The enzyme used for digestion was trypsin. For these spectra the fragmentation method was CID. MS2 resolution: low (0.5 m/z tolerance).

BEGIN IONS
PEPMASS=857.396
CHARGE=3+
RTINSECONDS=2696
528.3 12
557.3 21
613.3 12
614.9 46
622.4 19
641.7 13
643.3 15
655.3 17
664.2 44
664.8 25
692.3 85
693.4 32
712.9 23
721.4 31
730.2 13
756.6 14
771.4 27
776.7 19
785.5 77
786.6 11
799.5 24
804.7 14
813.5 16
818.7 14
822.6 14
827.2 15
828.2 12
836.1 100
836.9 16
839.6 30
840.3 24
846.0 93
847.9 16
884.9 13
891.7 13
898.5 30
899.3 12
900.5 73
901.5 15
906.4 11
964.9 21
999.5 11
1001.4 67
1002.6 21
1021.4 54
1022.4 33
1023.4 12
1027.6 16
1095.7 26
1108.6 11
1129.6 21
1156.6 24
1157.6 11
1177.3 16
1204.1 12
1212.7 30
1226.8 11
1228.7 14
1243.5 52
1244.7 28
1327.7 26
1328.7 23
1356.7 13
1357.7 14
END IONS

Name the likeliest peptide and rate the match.
* KMGHMTVLTNDVNQTEQDM[Oxidation]YAK (confidence 99%)

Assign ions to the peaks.
528.3 (y(4)) | 643.3 (y(5)) | 771.4 (y(6)) | 1001.4 (y(8)) | 1129.6 (y(9)) | 1243.5 (y(10)) | 622.4 (y(10)²⁺) | 898.5 (b(8)) | 999.5 (b(9)) | 1228.7 (b(11)) | 614.9 (b(11)²⁺) | 1327.7 (b(12)) | 664.2 (b(12)²⁺) | 721.4 (b(13)²⁺) | 836.1 (b(15)²⁺) | 1177.3 (b(20)²⁺) | 1212.7 (b(21)²⁺) | 891.7 (b(16)-H2O²⁺) | 557.3 (b(10)²⁺ or a(5)) | 785.5 (b(7) or b(14)²⁺) | 900.5 (y(7) or b(16)²⁺) | 1095.7 (b(19)²⁺ or b(10)-H2O) | 899.3 (b(8) 13C) | 1002.6 (y(8) 13C) | 1244.7 (y(10) 13C) | 1328.7 (b(12) 13C)

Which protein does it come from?
N5-carboxyaminoimidazole ribonucleotide synthase (purK, Q99V32), residues 348 to 369.

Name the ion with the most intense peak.
The peak at m/z 836.1 belongs to b(15)²⁺, i.e. the first 15 residues (KMGHMTVLTNDVNQT), charge 2+.

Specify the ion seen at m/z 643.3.
m/z 643.3 is identified as y(5), representing the last 5 residues (DMYAK), charge 1+.

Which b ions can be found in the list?
b8, b9, b11, b12, b13, b15, b20 and b21.